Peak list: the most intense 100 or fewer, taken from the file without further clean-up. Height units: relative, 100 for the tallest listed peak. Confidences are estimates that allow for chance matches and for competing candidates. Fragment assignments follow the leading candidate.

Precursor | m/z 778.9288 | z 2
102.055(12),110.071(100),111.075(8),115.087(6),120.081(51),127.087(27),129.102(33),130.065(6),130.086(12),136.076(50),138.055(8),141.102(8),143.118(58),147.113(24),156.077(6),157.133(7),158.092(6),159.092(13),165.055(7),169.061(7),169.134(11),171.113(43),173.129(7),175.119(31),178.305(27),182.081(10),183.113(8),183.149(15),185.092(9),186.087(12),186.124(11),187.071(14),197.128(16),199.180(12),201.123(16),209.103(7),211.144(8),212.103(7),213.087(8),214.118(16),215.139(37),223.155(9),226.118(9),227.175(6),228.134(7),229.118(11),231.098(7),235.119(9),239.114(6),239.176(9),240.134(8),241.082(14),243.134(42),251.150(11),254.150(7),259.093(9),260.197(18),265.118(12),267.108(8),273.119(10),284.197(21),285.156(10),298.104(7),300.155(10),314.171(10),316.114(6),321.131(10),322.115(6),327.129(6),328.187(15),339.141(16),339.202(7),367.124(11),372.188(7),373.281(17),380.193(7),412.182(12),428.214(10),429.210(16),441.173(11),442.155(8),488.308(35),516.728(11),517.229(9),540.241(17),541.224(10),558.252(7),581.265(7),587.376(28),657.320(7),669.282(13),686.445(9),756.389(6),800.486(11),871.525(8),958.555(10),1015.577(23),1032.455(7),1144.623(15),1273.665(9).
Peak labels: y1+ (147.113) | y2+ (260.197) | y3+ (373.281) | y4+ (488.308) | y5+ (587.376) | y6+ (686.445) | y7+ (800.486) | y8+ (871.525) | y9+ (958.555) | y10+ (1015.577) | y11+ (1144.623) | y12+ (1273.665) | b2+ (171.113) | b3+ (284.197) | y1-H2O+ (129.102) | y1-NH3+ (130.086) | a2+ (143.118) | internal SAN (273.119) | internal ANV (285.156) | internal EEG-H2O (298.104) | internal VVD (314.171) | internal EEG (316.114) | internal VDL (328.187) | internal SANV (372.188) | internal NVVD (428.214) | immonium E (102.055)
Peptide matches: {"GLLEEGSANVVDLIK": "99%"}
Modified residues: none
Chemical formula: C68H117N17O24
Calculated monoisotopic mass: 1555.8457 Da
Precursor error: -1.7 ppm
Cleavages seen: 13 of 14
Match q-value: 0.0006
Observed mass: 1555.843 Da

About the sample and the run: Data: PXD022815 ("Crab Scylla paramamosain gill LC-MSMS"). Taxonomy: Scylla paramamosain. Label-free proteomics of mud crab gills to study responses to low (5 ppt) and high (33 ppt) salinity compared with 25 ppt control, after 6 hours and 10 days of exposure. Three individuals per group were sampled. Digest: trypsin. Mass spectrometer: Orbitrap Fusion Lumos. Fragmentation method: HCD.